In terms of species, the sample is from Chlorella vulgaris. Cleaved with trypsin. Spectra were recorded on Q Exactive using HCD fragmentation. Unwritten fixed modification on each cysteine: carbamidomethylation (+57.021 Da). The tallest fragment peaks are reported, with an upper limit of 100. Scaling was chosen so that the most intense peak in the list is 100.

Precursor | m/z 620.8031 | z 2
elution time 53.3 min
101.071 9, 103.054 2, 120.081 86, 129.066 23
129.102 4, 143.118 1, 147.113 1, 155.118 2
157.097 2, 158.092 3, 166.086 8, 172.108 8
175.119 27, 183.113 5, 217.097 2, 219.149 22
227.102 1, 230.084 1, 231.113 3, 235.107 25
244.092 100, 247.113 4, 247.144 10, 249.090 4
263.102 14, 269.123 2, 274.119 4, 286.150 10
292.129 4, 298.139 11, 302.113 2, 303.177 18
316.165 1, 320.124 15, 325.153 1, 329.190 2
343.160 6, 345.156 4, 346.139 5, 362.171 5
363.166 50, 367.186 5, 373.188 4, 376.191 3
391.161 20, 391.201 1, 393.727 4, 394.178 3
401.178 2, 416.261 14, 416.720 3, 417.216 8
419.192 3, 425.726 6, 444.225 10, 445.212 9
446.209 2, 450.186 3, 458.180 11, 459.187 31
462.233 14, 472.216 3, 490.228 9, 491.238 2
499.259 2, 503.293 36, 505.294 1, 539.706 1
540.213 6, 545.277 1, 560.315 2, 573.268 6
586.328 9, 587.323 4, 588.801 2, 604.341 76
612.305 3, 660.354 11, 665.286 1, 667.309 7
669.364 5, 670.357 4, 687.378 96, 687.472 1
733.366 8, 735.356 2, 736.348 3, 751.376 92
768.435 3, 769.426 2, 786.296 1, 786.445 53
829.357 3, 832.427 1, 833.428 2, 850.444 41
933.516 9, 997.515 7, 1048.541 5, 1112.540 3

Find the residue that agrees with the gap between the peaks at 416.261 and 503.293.
The gap is 87.032, which matches serine (S), residue mass 87.032.

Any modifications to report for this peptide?
Yes, as follows: oxidation on M6.

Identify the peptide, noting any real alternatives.
AGDFVM[Oxidation]TSIQR
How sure: 0.99
Lower-ranked matches: -

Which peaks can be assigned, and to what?
101.071 (a2+), 120.081 (immonium F), 129.066 (b2+), 158.092 (y1-NH3+), 175.119 (y1+), 219.149 (internal FV-CO), 235.107 (internal DF-CO), 244.092 (b3+), 247.113 (internal VM[Oxidation]), 247.144 (internal FV), 249.090 (internal M[Oxidation]T), 263.102 (internal DF), 286.150 (y2-NH3+), 303.177 (y2+), 320.124 (internal GDF), 362.171 (internal DFV), 363.166 (a4+), 367.186 (y6-H2O++), 376.191 (y6++), 391.161 (b4+), 393.727 (y7-CH4SO++), 394.178 (internal FVM[Oxidation]), 416.261 (y3+), 416.720 (y7-H2O++), 417.216 (y7-NH3++), 419.192 (internal GDFV), 425.726 (y7++), 462.233 (a5+), 472.216 (b5-H2O+), 490.228 (b5+), 499.259 (y8++), 503.293 (y4+), 573.268 (b6-CH4SO+), 586.328 (y5-H2O+), 588.801 (p-CH4SO++), 604.341 (y5+), 687.378 (y6-CH4SO+), 733.366 (y6-H2O+), 751.376 (y6+), 786.445 (y7-CH4SO+), 832.427 (y7-H2O+), 850.444 (y7+), 933.516 (y8-CH4SO+), 997.515 (y8+), 1048.541 (y9-CH4SO+), 1112.540 (y9+)

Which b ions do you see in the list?
b2, b3, b4 and b5.